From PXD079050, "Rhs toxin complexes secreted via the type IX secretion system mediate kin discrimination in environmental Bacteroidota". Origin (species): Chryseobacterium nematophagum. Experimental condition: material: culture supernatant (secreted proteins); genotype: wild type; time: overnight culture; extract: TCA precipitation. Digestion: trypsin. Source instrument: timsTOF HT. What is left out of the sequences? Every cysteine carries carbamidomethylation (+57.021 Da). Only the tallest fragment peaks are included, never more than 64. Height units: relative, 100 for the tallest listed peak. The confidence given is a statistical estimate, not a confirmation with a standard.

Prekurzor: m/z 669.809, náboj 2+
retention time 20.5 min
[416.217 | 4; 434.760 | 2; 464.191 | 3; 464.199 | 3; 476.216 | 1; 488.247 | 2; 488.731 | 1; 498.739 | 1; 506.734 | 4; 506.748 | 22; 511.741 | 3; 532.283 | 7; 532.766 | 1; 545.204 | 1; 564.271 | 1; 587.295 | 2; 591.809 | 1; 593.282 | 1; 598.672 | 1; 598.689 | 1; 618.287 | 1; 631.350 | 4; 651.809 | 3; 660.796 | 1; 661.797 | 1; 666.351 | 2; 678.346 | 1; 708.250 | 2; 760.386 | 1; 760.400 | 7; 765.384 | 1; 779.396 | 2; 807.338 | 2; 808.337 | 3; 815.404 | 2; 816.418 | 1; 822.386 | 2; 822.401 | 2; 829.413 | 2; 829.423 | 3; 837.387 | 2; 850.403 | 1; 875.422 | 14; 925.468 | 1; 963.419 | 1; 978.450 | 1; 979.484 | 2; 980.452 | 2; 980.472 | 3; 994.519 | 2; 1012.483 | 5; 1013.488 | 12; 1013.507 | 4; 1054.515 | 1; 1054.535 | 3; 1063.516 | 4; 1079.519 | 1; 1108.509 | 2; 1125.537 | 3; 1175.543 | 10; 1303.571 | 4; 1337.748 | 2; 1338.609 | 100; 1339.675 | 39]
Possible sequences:
1) YYHDEVGVNSR: 99%
Molecular formula: C58H83N17O20 | Theoretical neutral mass: 1337.6000 Da | Share of listed intensity explained: 55% | Neutral mass: 1337.603 Da
Peaks accounted for: 464.191 (b3); 506.748 (y9²⁺); 532.283 (y5); 631.350 (y6); 660.796 (parent-H2O²⁺); 708.250 (b5); 760.400 (y7); 807.338 (b6); 875.422 (y8); 963.419 (b8); 1012.483 (y9); 1175.543 (y10); 1338.609 (parent)